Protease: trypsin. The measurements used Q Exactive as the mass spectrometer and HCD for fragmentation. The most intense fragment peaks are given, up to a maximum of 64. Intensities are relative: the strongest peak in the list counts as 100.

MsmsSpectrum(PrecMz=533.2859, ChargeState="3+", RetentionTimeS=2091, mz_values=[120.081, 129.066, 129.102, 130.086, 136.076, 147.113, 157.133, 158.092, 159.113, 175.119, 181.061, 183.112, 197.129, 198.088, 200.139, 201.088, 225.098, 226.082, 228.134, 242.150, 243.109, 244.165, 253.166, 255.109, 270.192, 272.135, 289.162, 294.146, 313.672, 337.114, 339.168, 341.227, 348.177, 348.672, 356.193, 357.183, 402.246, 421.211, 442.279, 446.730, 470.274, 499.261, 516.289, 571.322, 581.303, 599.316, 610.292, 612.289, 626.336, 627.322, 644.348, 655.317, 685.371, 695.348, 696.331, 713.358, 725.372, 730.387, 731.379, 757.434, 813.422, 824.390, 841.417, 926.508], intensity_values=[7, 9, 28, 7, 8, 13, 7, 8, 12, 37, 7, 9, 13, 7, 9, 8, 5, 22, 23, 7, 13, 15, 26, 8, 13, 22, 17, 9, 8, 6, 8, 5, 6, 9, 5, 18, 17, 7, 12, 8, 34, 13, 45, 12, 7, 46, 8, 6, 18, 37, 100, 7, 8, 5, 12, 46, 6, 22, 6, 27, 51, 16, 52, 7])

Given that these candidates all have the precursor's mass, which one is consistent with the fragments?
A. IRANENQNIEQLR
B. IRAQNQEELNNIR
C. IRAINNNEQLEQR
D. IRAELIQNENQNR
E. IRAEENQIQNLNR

E.

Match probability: 99%
Fragment matches: 158.092 (y1-17); 175.119 (y1); 200.139 (int(NL-28)); 201.088 (int(AE)); 228.134 (int(NL)); 242.150 (int(QI)); 243.109 (int(NQ)); 253.166 (b2-17); 270.192 (b2); 272.135 (y2-17); 289.162 (y2); 341.227 (b3); 348.177 (b6-18^2); 348.672 (b6-17^2); 356.193 (int(NQI)); 357.183 (b6^2); 402.246 (y3); 421.211 (b7^2); 442.279 (a4); 470.274 (b4); 499.261 (y4-17); 516.289 (y4); 571.322 (a5); 581.303 (b5-18); 599.316 (b5); 627.322 (y5-17); 644.348 (y5); 695.348 (b6-18); 696.331 (b6-17); 713.358 (b6); 757.434 (y6); 813.422 (a7); 824.390 (b7-17); 841.417 (b7)